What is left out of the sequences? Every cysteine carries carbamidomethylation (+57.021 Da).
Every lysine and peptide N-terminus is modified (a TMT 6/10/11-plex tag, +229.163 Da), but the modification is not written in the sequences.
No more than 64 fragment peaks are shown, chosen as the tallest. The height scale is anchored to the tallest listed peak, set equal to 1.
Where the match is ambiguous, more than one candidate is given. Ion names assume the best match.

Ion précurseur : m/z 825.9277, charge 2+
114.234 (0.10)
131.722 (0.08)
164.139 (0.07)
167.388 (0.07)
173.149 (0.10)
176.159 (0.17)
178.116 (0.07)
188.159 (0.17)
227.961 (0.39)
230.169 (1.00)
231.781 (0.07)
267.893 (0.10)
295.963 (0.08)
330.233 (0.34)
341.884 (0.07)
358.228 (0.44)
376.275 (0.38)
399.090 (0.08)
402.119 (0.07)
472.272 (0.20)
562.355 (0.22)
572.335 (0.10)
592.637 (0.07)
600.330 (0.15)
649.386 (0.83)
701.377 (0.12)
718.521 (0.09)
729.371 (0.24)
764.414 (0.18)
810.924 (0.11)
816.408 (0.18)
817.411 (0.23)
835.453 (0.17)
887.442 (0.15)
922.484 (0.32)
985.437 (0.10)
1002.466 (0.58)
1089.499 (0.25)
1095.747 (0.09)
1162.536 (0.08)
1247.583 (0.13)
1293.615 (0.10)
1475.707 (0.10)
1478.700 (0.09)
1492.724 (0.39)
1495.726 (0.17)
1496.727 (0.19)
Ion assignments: 376.275 [y1 +K], 562.355 [y2 +W], 649.386 [y3 +S], 764.414 [y4 +D], 835.453 [y5 +A], 922.484 [y6 +S], 1293.615 [y9 +NQE], 358.228 [b1 +Q], 472.272 [b2 +N], 600.330 [b3 +Q], 729.371 [b4 +E], 816.408 [b5 +S], 887.442 [b6 +A], 1002.466 [b7 +D], 1089.499 [b8 +S], 985.437 [b7-NH3], 330.233 [a1], 572.335 [a3], 701.377 [a4], 817.411 [p-NH3^2+], 230.169 [intact tag]
Peptide candidates:
1) QNQESADSWK	almost certain
Modified residues: only the fixed ones | Calculated mass: 1649.8415 Da | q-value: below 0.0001 | Protein: Eukaryotic translation initiation factor 3 subunit E (eIF3e, O77410) | Taxon: Drosophila melanogaster | Order not fixed by the main ion series: none

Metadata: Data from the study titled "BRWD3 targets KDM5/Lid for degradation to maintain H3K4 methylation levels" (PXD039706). Sample from Drosophila melanogaster. Conditions of this sample: material: embryos; time: 18-24 h after egg laying; extract: anti-HA immunoprecipitation; mixed conditions: BRWD3-HA IP and Oregon-R control IP, 3 replicates each. Digested with trypsin. The fragmentation method was HCD, and the measurements were made on Orbitrap Fusion.